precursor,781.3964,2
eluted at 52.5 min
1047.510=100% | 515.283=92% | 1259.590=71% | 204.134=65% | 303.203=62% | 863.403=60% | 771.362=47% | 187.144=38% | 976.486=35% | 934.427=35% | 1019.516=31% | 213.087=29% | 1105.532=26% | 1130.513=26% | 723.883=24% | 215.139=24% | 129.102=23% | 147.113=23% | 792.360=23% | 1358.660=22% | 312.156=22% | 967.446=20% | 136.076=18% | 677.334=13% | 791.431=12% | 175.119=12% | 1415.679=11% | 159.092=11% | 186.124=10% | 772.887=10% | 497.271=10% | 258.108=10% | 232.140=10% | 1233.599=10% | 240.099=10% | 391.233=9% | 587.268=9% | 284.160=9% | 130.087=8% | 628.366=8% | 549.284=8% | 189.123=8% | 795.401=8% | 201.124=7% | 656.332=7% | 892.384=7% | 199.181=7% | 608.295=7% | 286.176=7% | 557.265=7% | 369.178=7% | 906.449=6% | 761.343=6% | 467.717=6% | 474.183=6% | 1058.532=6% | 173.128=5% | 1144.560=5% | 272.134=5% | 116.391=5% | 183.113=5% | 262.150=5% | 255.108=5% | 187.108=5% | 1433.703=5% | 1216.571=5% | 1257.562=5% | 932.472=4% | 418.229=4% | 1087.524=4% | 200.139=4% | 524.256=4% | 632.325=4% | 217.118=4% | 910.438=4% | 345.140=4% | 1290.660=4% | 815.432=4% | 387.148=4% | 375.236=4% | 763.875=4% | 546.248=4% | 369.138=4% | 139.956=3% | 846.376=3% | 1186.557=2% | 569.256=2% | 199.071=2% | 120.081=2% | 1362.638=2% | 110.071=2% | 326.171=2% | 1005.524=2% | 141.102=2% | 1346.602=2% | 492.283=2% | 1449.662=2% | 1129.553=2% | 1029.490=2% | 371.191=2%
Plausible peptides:
1. DRGVEVDYLPDVGK, 99%
Calculated monoisotopic mass: 1560.7784 Da; Explained intensity: 60%; Protein match: D-3-phosphoglycerate dehydrogenase (Pden_0814, A1B082); Protein positions: 20-33; Protein's organism: Paracoccus denitrificans; Measured neutral mass: 1560.778 Da
Fragment ions: 129.102 y1-H2O; 130.087 y1-NH3; 136.076 immonium Y; 147.113 y1; 186.124 y2-H2O; 187.108 y2-NH3; 204.134 y2; 213.087 int PD; 255.108 b2-NH3; 272.134 b2; 286.176 y3-NH3; 303.203 y3; 312.156 int PDV; 326.171 int LPD; 369.178 int PDVG; 418.229 y4; 467.717 b8(2+); 497.271 y5-H2O; 515.283 y5; 524.256 b9(2+); 557.265 b5; 628.366 y6; 656.332 b6; 723.883 y13(2+); 771.362 b7; 772.887 precursor-NH3(2+); 791.431 y7; 906.449 y8; 934.427 b8; 1005.524 y9; 1019.516 a9; 1029.490 b9-H2O; 1047.510 b9; 1144.560 b10; 1259.590 b11; 1290.660 y12; 1358.660 b12; 1415.679 b13

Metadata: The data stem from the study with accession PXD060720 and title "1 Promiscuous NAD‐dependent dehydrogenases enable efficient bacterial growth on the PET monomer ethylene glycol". Taxonomy: Paracoccus denitrificans SD1. Experimental condition: material: cells. enzyme=trypsin. Measured on Orbitrap Exploris 480 (HCD).